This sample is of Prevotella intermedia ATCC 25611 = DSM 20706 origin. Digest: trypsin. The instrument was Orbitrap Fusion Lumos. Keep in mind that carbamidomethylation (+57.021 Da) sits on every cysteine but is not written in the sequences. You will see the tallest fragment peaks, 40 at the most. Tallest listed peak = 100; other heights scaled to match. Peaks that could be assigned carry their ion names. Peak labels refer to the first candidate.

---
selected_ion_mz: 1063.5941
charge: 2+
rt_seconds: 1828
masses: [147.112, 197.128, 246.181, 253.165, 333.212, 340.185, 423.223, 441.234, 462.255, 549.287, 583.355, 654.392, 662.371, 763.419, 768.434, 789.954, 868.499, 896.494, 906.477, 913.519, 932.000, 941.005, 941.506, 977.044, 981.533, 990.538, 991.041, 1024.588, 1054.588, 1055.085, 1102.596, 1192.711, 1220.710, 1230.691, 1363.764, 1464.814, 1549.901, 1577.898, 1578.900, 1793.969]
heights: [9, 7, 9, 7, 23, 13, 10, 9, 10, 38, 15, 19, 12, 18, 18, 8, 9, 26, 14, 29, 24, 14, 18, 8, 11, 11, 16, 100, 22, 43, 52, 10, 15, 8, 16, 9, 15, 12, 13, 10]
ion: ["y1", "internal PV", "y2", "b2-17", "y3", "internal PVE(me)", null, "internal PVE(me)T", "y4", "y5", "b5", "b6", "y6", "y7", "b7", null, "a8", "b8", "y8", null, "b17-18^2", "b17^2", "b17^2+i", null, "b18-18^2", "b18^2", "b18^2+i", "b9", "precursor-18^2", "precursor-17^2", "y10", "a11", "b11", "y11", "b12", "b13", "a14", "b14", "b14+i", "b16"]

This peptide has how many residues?
Residues: 19.

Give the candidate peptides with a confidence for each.
LREALANQKPVE(me)TISESVK, 90%

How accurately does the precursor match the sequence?
-0.3 ppm, based on a calculated m/z of 1063.5944.

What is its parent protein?
Major outer membrane protein OmpA (PI172_0587, A0AAD1F6L6), residues 267 to 285 (other genes whose proteins hold it: 12).

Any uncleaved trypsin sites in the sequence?
The missed-cleavage count is 1, with no cut after R2.

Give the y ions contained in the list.
y1, y2, y3, y4, y5, y6, y7, y8, y10 and y11.